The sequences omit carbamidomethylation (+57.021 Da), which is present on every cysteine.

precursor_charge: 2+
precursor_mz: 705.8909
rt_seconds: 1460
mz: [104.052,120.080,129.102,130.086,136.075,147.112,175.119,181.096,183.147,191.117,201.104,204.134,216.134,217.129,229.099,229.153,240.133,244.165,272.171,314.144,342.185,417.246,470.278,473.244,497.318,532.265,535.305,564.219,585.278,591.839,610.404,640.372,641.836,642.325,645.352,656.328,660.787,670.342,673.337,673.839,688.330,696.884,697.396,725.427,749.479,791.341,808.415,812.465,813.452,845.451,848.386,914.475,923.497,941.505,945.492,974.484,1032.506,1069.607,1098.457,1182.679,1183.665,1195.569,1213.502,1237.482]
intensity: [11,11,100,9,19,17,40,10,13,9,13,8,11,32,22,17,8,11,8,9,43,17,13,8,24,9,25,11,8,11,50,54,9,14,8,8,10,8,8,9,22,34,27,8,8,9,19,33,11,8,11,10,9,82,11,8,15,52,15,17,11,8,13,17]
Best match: MPIKESDIPRPK, 0.99
PTMs: none | Chemical formula: C62H107N17O18S | Theoretical neutral mass: 1409.7701 Da | Precursor mass error: -2.0 ppm | Bond coverage: 10 of 11 | Neutral mass: 1409.767 Da
Fragment assignments:
147.112  y1+
244.165  y2+
497.318  y4+
610.404  y5+
725.427  y6+
812.465  y7+
941.505  y8+
1069.607  y9+
535.305  y9++
1182.679  y10+
591.839  y10++
640.372  y11++
229.099  b2+
342.185  b3+
470.278  b4+
914.475  b8+
129.102  y1-H2O+
130.086  y1-NH3+
923.497  y8-H2O+
201.104  a2+
696.884  precursor-H2O++
670.342  internal PIKESD
104.052  Imm-M

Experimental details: The sample: run type: standard. Fragmentation mode: HCD. Sample: chemically synthesised peptides.